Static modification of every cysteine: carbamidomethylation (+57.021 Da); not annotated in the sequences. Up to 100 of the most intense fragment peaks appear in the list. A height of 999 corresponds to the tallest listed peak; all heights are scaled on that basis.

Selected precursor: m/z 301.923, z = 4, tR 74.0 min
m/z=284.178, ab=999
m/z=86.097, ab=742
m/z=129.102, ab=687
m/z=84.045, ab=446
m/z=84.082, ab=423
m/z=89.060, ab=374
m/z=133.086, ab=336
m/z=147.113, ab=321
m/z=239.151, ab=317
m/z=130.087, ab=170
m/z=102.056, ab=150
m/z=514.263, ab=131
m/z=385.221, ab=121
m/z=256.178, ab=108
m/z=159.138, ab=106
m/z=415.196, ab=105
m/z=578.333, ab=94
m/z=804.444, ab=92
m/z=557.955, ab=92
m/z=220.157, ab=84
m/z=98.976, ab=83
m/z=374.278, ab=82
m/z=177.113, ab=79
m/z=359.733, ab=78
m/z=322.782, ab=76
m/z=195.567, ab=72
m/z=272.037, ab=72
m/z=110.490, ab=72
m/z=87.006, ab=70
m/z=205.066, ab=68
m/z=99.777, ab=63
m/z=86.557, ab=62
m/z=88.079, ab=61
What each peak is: imm(E-H2O) at 84.045, imm(K-NH3) at 84.082, imm(L/I) at 86.097, imm(E) at 102.056, y1-H2O at 129.102, y1-NH3 at 130.087, y1 at 147.113, b2-NH3 at 239.151, b2 at 256.178, y3 at 374.278, b3 at 385.221, internal REE at 415.196, b4 at 514.263, y5 at 578.333
Top hit: VREELGM(ox)VKK
Assignment confidence: high, 99%
Modified residues: oxidation on M7 | Elemental formula: C51H93N15O16S | Matched intensity: 57% | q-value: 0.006 | Protein: LPP20 lipoprotein (lpp20, P0A0V0) | Stretches of unproven order: V1-R2, G6-M7, V8-K9

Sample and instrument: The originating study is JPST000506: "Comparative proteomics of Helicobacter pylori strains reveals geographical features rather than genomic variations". The sample: organism: Helicobacter pylori. Enzyme used for proteolysis: trypsin.